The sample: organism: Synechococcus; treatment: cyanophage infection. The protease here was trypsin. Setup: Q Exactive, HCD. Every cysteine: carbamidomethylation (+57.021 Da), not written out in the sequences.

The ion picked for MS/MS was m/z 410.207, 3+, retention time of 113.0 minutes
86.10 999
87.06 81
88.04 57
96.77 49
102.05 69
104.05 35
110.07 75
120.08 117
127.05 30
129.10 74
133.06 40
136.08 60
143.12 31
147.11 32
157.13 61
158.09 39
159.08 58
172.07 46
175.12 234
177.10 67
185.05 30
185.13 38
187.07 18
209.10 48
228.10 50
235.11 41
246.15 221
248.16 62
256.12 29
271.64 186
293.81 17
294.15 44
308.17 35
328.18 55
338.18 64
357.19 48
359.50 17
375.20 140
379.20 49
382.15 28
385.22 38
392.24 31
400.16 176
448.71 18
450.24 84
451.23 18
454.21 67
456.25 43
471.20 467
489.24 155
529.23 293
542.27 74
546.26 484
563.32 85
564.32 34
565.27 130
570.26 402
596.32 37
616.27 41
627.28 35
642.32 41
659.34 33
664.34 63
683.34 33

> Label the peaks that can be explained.
175.12 y_1 +R, 246.15 y_2 +A, 375.20 y_3 +E, 489.24 y_4 +N, 546.26 y_5 +G, 659.34 y_6 +I, 400.16 b_3 +DFH, 471.20 b_4 +A, 570.26 b_5 +V, 683.34 b_6 +I, 158.09 y_1-NH3, 357.19 y_3-H2O, 529.23 y_5-NH3, 642.32 y_6-NH3, 382.15 b_3-H2O, 88.04 a_1, 235.11 a_2, 542.27 a_5, 172.07 internal GN, 209.10 internal HA, 308.17 internal HAV, 86.10 immonium L/I, 87.06 immonium N, 102.05 immonium E, 110.07 immonium H, 120.08 immonium F

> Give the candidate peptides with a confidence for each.
1. DFHAVIGNEAR - 99%